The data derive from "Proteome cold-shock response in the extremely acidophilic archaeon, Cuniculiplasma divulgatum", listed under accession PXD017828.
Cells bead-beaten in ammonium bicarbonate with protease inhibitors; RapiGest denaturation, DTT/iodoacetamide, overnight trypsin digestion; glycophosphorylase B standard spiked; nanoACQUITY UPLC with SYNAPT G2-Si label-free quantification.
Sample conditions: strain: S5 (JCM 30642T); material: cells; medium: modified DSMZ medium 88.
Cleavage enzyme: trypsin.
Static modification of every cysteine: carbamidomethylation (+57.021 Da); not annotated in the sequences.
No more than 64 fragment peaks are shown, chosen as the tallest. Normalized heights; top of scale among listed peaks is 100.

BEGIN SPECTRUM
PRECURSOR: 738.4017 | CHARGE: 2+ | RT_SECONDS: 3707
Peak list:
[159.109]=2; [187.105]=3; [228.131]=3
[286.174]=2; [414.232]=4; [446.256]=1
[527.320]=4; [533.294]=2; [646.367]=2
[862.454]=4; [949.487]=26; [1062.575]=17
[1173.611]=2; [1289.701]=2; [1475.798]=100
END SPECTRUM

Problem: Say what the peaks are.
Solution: 446.256 = y4 | 533.294 = y5 | 646.367 = y6 | 862.454 = y8 | 949.487 = y9 | 1062.575 = y10 | 1289.701 = y12 | 187.105 = b2 | 286.174 = b3 | 414.232 = b4 | 527.320 = b5 | 1173.611 = y11-NH3 | 1475.798 = p

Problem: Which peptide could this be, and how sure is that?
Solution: SVVQISSEISDLAK
Confidence in the match: very high
Other possibilities: nothing close